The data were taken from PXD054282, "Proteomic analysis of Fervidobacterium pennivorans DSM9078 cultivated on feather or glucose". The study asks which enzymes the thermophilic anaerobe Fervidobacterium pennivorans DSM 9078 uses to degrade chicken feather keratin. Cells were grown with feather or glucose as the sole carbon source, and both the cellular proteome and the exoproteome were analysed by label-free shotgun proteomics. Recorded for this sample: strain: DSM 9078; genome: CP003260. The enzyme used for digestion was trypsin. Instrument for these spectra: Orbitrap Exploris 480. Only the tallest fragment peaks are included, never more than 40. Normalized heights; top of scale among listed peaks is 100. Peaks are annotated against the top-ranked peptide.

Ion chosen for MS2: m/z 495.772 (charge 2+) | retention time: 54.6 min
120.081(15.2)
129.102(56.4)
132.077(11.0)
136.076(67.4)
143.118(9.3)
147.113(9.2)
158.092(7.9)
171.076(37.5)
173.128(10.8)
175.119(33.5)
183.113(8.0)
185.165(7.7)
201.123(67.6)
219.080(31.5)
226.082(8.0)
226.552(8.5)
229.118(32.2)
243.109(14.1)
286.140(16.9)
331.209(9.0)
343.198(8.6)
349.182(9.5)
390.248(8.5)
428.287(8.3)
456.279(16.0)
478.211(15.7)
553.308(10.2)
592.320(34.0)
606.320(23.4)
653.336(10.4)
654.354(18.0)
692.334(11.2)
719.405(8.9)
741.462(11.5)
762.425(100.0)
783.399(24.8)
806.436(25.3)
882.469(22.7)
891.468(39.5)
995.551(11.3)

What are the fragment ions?
175.119 y1 +R
331.209 y3 +GV
592.320 y5 +NF
762.425 y7 +GI
891.468 y8 +E
229.118 b2 +VE
286.140 b3 +G
158.092 y1-17
201.123 a2
120.081 Imm-F

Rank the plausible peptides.
#1 VEGINFGVR (99%)
Likely also present: DMNQLVETYSKR (3+, m/z 495.24): y3 390.248, y4 553.308, y5 654.354, y6 783.399, y7 882.469, y8 995.551